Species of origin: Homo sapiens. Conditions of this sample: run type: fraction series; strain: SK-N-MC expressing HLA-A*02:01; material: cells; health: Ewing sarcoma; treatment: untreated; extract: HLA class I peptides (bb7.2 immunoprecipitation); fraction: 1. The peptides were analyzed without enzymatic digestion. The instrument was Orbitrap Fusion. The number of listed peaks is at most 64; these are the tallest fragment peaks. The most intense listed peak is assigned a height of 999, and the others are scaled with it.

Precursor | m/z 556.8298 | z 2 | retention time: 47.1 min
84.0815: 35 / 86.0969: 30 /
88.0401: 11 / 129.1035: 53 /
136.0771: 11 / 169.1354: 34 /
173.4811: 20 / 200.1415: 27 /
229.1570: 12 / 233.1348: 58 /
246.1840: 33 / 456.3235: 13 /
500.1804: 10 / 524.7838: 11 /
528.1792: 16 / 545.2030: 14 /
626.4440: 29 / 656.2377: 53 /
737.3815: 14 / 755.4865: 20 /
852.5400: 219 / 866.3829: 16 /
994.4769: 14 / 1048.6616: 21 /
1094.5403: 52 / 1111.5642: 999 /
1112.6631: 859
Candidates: {"M(+15.99)LPEKLRPL": "90%"}
Monoisotopic mass: 1111.6424 Da
Mass error: +2.4 ppm
Intensity explained: 15%
Cleavages seen: 4 of 8
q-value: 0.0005
Protein match: Mitochondrial pyruvate carrier 2 (MPC2, O95563)
Protein positions: 23-31
Ion assignments:
84.0815  K-NH3 immonium
86.0969  L/I immonium
229.1570  y2
233.1348  a2
626.4440  y5
755.4865  y6
852.5400  y7